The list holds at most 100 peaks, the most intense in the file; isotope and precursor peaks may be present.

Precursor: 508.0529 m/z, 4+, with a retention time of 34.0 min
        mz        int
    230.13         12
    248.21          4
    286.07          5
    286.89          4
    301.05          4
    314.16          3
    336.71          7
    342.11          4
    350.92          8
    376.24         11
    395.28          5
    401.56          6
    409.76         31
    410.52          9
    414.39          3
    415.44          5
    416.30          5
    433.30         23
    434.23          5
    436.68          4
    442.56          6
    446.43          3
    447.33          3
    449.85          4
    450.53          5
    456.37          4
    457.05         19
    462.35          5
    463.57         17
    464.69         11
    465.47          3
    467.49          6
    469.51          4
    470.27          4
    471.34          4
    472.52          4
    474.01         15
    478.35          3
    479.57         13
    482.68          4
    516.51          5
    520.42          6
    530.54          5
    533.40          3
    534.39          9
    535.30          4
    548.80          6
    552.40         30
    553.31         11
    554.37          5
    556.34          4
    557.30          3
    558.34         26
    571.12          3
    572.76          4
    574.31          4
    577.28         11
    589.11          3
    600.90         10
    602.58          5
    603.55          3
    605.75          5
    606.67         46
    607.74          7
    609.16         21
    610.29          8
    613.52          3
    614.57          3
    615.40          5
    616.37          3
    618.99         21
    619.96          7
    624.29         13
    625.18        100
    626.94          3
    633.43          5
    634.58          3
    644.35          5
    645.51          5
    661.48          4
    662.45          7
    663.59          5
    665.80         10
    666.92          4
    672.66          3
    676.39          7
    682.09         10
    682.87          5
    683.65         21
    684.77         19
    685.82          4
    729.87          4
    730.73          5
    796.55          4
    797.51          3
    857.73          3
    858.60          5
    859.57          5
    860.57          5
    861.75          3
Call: [TMT6plex]-GQRELIIGDRQTGK[TMT6plex]
Certainty: secure
PTMs: a TMT 6/10/11-plex tag on the N-terminus and a TMT 6/10/11-plex tag on K14
Monoisotopic mass: 2028.1846 Da
Cleavages seen: 8 of 13
Observed mass: 2028.182 Da
Order not shown by the fragments: G1-E4, I7-D9
Peak identities: b4++ at 350.92 | y1+ at 376.24 | y5++ at 409.76 | y2+ at 433.30 | y2+ M+1 at 434.23 | y3+ at 534.39 | y3+ M+1 at 535.30 | y8++ at 552.40 | b9++ at 606.67 | y9++ at 609.16 | y4+ at 662.45 | y10++ at 665.80

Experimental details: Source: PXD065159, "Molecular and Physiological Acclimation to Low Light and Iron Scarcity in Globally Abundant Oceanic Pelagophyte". Organism: Pelagomonas calceolata. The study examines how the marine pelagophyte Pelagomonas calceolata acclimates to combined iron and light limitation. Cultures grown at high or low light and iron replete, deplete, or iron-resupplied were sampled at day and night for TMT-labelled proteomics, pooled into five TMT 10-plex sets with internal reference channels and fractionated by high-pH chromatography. The protease used was trypsin. Instrument and fragmentation method: LTQ Orbitrap Velos, CID. The fragment scans are low resolution (about ±0.5 m/z).